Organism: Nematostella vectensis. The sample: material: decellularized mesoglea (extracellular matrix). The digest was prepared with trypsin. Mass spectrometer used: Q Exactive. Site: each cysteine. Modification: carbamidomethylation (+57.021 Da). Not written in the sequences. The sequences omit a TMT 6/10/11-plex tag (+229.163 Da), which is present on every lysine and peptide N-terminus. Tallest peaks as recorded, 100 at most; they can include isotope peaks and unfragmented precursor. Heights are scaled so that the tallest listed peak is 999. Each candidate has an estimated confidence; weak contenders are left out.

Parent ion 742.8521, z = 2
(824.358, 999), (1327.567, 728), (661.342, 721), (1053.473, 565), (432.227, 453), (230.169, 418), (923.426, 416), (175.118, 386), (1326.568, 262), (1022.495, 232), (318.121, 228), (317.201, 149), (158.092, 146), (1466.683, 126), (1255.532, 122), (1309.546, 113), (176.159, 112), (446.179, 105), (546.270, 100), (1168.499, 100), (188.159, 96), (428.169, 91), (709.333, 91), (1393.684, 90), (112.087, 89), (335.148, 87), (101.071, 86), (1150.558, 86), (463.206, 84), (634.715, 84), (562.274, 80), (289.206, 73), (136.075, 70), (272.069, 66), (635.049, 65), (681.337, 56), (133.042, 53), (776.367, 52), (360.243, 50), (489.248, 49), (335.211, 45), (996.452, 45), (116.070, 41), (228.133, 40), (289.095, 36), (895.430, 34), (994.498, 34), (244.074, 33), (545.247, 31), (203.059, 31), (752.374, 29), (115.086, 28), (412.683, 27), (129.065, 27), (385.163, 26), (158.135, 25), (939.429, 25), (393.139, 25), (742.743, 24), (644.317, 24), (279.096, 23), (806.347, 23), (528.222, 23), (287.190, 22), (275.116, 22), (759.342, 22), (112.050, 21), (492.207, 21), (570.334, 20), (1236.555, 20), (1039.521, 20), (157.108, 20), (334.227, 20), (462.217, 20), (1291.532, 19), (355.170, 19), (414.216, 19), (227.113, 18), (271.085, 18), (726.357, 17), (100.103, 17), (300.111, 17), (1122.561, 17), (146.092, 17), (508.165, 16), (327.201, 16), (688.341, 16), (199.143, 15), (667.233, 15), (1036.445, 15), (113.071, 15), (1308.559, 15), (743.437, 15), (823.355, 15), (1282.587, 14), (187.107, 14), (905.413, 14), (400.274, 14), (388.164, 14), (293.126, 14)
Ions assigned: 175.118: y1 | 335.148: y2 | 463.206: y3 | 562.274: y4 | 661.342: y5 | 776.367: y6 | 939.429: y7 | 996.452: y8 | 1053.473: y9 | 1168.499: y10 | 317.201: b1 | 432.227: b2 | 489.248: b3 | 546.270: b4 | 709.333: b5 | 824.358: b6 | 923.426: b7 | 1022.495: b8 | 1150.558: b9 | 157.108: y1-H2O | 158.092: y1-NH3 | 318.121: y2-NH3 | 446.179: y3-NH3 | 545.247: y4-NH3 | 644.317: y5-NH3 | 759.342: y6-NH3 | 1036.445: y9-NH3 | 414.216: b2-H2O | 806.347: b6-H2O | 905.413: b7-H2O | 289.206: a1 | 681.337: a5 | 895.430: a7 | 994.498: a8 | 1122.561: a9 | 199.143: internal VV | 228.133: internal VQ | 279.096: internal YD | 289.095: internal QC | 327.201: internal VVQ | 388.164: internal VQC | 393.139: internal DGGY | 101.071: imm(Q) | 112.087: imm(R-NH3) | 133.042: imm(C(cam)) | 136.075: imm(Y) | 230.169: intact tag
Ranking:
- SDGGYDVVQCR (confidence 0.99)
Modified residues: only the fixed ones
Molecular formula: C58[13C]4H98N17[15N]O22S
Calculated mass: 1483.6928 Da
Intensity explained: 69%
Cleavages seen: 10 of 10
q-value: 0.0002
Protein match: Thyroglobulin type-1 domain-containing protein (NEMVEDRAFT_v1g107325, A7S7B5)
Taxon: Nematostella vectensis
Measured neutral mass: 1483.690 Da